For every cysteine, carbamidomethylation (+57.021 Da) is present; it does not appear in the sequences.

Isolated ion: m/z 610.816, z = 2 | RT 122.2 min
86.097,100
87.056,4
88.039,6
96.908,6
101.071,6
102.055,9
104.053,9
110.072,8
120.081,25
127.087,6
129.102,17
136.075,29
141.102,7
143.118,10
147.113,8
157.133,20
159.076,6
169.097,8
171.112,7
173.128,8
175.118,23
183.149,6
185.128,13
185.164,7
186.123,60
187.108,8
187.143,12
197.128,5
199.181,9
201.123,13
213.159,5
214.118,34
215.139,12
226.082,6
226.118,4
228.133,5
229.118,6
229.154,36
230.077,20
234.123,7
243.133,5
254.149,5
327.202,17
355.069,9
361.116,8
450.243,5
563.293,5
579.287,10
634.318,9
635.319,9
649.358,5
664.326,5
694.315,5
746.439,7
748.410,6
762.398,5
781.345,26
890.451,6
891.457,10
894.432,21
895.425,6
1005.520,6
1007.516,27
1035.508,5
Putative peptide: NVLLSDEGFAR
Probability correct: 99%
Modifications: none | Backbone bonds with an ion: 7 of 10 | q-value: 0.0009 | Neutral mass: 1219.617 Da | Residues the ladder does not order: N1-V2, G8-A10
Peak annotations: 86.097 (immonium L/I), 186.123 (a2), 214.118 (b2), 1007.516 (y9), 781.345 (y7), 120.081 (immonium F), 175.118 (y1), 894.432 (y8), 327.202 (b3), 201.123 (LS internal), 579.287 (y5), 102.055 (immonium E), 173.128 (LS-CO internal), 185.164 (VL-CO internal), 88.039 (immonium D), 213.159 (VL internal), 694.315 (y6), 450.243 (y4), 87.056 (a1)

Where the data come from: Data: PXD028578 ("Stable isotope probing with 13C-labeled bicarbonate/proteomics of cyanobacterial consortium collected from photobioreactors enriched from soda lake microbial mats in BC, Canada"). The sample was obtained from Phormidium sp. OSCR. Conditions of this sample: material: cell pellet; treatment: 13C-bicarbonate (2% 13C); setting: stirred photobioreactor, 16:8 h light:dark. The proteins had been digested by trypsin. MS2 spectra: HCD, acquired on Q Exactive.